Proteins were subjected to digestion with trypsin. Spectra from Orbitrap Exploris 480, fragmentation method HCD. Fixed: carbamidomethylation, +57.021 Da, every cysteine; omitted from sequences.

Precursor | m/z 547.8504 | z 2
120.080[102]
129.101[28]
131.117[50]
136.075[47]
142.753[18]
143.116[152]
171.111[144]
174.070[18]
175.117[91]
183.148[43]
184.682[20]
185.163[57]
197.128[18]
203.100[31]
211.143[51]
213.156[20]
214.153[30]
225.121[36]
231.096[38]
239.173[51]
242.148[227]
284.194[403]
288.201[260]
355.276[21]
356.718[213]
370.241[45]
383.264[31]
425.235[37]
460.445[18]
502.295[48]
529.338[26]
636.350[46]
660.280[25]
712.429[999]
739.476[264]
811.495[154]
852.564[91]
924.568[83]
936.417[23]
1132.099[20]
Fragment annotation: y1 at 175.117, y2 at 288.201, y4 at 502.295, y6 at 712.429, y6(2+) at 356.718, y7 at 811.495, b2 at 171.111, b3 at 284.194, b4 at 383.264, a2 at 143.116, internal PI-CO at 183.148, internal IV-CO at 185.163, internal VP at 197.128, internal PI at 211.143, internal IV at 213.156, internal PIVD at 425.235
Likeliest peptide: GIIVPIVDLR - 0.99
Modified residues: none; Chemical formula: C51H91N13O13; Mass error: +0.3 ppm; Bond coverage: 6 of 9; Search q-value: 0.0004